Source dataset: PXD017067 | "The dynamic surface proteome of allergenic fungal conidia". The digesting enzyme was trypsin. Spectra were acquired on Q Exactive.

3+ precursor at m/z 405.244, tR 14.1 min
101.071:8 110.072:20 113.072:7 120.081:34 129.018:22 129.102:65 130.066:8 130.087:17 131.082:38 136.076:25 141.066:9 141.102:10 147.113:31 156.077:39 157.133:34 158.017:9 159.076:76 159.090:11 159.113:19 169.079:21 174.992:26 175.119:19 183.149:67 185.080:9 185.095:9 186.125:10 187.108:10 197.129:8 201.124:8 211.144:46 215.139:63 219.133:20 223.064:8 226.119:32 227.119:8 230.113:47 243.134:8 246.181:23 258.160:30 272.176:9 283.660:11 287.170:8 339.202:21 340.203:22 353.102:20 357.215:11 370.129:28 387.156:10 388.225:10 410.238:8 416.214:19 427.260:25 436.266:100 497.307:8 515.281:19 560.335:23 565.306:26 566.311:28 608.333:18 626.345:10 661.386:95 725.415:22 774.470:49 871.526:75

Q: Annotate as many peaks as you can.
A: y1-H2O+ = 129.102, y1-NH3+ = 130.087, a2+ = 131.082, b2-H2O+ = 141.066, y1+ = 147.113, b2+ = 159.076, b3+ = 230.113, y2+ = 246.181, int TGK = 287.170, int GALP = 339.202, y3-H2O+ = 357.215, int TGKE = 416.214, y8-H2O++ = 427.260, y8++ = 436.266, int PLTGK = 497.307, y5+ = 560.335, int PLTGKE = 626.345, y6+ = 661.386, y7+ = 774.470, y8+ = 871.526

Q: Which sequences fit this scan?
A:
  TGALPLTGKEVK (confidence 99%)

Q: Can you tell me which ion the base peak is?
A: Ion: y8++. m/z: 436.266. Corresponds to the last 8 residues (PLTGKEVK), charge 2+.

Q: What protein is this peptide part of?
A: Probable beta-glucosidase A (bglA, Q4WJJ3, Aspergillus fumigatus), residues 417 to 428.

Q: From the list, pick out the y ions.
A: y1, y2, y5, y6, y7 and y8.

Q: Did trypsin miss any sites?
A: After K9; 1 in total.